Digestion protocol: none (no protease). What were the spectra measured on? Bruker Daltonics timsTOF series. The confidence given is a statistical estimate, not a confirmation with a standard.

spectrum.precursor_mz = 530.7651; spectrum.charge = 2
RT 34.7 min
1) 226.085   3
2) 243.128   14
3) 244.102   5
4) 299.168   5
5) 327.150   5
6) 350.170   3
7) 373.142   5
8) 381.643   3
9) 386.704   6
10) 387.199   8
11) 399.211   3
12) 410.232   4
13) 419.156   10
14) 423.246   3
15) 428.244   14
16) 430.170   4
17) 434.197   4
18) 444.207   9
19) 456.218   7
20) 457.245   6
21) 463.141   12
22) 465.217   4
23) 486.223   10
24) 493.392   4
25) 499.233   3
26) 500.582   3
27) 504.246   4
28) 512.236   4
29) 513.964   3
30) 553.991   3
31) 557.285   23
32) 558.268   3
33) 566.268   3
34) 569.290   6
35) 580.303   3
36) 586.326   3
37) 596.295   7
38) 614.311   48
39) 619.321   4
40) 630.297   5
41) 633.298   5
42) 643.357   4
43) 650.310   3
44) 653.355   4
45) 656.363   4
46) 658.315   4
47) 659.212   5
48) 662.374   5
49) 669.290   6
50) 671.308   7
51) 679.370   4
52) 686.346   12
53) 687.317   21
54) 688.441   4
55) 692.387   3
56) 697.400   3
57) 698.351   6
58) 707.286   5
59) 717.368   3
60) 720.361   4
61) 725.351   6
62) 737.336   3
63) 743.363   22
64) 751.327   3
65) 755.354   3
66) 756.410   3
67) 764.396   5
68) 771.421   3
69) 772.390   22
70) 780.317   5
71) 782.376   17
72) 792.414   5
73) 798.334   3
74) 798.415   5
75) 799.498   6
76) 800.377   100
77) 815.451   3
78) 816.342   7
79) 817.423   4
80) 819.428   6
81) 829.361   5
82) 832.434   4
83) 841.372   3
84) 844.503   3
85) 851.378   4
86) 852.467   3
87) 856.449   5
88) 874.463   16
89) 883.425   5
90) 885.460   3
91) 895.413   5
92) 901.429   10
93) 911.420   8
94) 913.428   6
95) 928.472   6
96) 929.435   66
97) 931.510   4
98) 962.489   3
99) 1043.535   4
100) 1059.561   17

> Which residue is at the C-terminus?
L/I, that is, leucine or isoleucine.

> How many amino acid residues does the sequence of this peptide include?
Residue count: 9.

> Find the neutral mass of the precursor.
The expression (m/z − 1.00728) × 2 evaluates to 1059.516 Da.

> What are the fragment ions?
y4+ 504.246; y5+ +E 633.298; y7+ +KI 874.463; b4+ 428.244; b5+ +E 557.285; b6+ +G 614.311; b7+ +W 800.377; b8+ +E 929.435; b8++ 465.217; y2-H2O+ 243.128; y4-H2O+ 486.223; y7-H2O+ 856.449; b4-H2O+ 410.232; b6-H2O+ 596.295; b7-H2O+ 782.376; b8-H2O+ 911.420; b8-H2O++ 456.218; a7+ 772.390; a8+ 901.429; int GW 244.102

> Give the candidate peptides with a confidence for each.
GEKIEGWEL
Confidence: very high

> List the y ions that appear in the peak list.
y4, y5 and y7.

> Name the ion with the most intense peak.
The ion at m/z 800.377 is b7+, corresponding to the first 7 residues (GEKIEGW), charge 1+.